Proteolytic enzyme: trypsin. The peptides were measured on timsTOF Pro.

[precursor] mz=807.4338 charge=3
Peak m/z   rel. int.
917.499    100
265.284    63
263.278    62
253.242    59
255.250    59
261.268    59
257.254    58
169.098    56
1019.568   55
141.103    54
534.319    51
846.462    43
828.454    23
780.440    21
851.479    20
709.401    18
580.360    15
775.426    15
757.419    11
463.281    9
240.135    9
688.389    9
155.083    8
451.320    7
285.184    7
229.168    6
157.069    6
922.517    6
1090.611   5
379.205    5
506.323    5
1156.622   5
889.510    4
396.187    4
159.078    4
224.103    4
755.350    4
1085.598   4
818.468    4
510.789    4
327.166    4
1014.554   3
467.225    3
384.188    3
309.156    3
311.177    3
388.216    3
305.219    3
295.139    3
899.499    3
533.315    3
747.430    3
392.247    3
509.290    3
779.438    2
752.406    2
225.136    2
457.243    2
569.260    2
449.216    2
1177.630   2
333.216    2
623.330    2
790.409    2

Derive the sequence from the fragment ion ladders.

From precursor m/z 807.4338 and charge 3+, the neutral mass comes to 2419.280 Da.

Beginning at water plus a proton (19.018), read the y ions from the C-terminus:
y1 451.320: +432.302 = K(+304.21)
y2 580.360: +129.040 = E
y3 709.401: +129.041 = E
y4 780.440: +71.039 = A
y5 851.479: +71.039 = A
y6 922.517: +71.038 = A
y7 1019.568: +97.051 = P
y8 1090.611: +71.043 = A
y9 1177.630: +87.019 = S
Taking the last y ion from MH+ leaves 1242.66 = an open gap

b fragments, read from the N-terminus, starting with one proton (1.007):
b1 392.247: +391.240 = S with the terminal +304.21
b2 463.281: +71.034 = A
b3 534.319: +71.038 = A
b5 688.389: +154.070 = a gap that fits G + P (order open)
b6 775.426: +87.037 = S
b7 846.462: +71.036 = A
b8 917.499: +71.037 = A
b9 1014.554: +97.055 = P
b10 1085.598: +71.044 = A
b11 1156.622: +71.024 = A

From b 1156.622, y 1177.630 and the neutral mass: 87.04 = S

What the steps support is (tmtpro)-SAA<154.070>SAAPAASSAPAAAEEK(tmtpro); they leave the rest open.

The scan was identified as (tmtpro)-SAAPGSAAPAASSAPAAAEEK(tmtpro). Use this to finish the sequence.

154.070 Da is PG, whose residues add up to 154.074.
Peptide mass: 2419.284 Da (calculated).

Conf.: very strong
Labelled peaks: 451.320 (y(1)); 580.360 (y(2)); 709.401 (y(3)); 780.440 (y(4)); 851.479 (y(5)); 922.517 (y(6)); 1019.568 (y(7)); 1090.611 (y(8)); 1177.630 (y(9)); 752.406 (y(13)²⁺); 392.247 (b(1)); 463.281 (b(2)); 534.319 (b(3)); 688.389 (b(5)); 775.426 (b(6)); 846.462 (b(7)); 917.499 (b(8)); 1014.554 (b(9)); 1085.598 (b(10)); 1156.622 (b(11)); 757.419 (b(6)-H2O); 828.454 (b(7)-H2O); 899.499 (b(8)-H2O); 506.323 (a(3)); 747.430 (a(6)); 818.468 (a(7)); 889.510 (a(8)); 141.103 (int(AP-CO)); 155.083 (int(PG)); 159.078 (int(SA)); 169.098 (int(AP)); 240.135 (int(AAP)); 327.166 (int(SAAP)); 384.188 (int(PGSAA))